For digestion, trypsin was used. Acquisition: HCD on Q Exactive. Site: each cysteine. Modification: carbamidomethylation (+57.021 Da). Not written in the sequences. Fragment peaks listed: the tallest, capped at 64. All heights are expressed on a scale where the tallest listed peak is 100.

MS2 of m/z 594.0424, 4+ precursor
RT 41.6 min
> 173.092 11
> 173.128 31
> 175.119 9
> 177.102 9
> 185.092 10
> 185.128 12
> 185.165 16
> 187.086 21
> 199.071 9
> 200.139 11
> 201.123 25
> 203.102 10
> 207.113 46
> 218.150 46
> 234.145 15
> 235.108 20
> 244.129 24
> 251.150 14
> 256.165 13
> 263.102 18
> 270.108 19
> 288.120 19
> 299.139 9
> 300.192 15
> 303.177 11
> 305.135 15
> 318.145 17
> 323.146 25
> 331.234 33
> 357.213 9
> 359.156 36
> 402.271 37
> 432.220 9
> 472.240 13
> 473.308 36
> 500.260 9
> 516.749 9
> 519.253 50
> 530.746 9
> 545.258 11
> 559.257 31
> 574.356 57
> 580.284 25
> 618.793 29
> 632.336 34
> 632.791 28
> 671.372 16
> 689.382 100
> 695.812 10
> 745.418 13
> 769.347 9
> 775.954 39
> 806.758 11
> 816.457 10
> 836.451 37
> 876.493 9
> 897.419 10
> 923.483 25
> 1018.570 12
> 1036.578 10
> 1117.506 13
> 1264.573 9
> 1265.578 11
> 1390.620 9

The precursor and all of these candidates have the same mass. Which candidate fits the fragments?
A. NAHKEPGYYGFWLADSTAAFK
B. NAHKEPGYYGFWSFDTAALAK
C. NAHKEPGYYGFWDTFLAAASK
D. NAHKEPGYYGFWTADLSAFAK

NAHKEPGYYGFWSFDTAALAK, labeled B. Matched b and y ions per candidate: 9 for A, 17 for B, 10 for C and 10 for D.

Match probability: 0.99
Identified fragments: {"689.382": "y7", "574.356": "y6", "207.113": "internal SF-CO", "218.150": "y2", "836.451": "y8", "402.271": "y4", "359.156": "internal DTAA", "473.308": "y5", "331.234": "y3", "559.257": "b10++", "632.791": "b11++", "580.284": "b5", "323.146": "b3", "201.123": "y2-NH3", "923.483": "y9", "244.129": "internal TAA", "235.108": "internal SF", "270.108": "internal DTA-H2O", "288.120": "internal DTA", "263.102": "internal FD", "318.145": "internal PGY", "671.372": "y7-H2O", "305.135": "b3-H2O", "1117.506": "b10", "256.165": "internal AAL", "185.128": "internal AL", "173.092": "internal TA", "1265.578": "b11 isotope", "200.139": "y2-H2O", "897.419": "b8", "769.347": "b13++", "1264.573": "b11", "357.213": "internal TAAL", "530.746": "b9++"}
Likely interfering peptide: ETPTRPLVAALLSEGAR, charge 3, m/z 594.34; its peaks: y1 175.119, y3 303.177, y4 432.220, y5 519.253, y6 632.336, y7 745.418, y8 816.457, b10 1036.578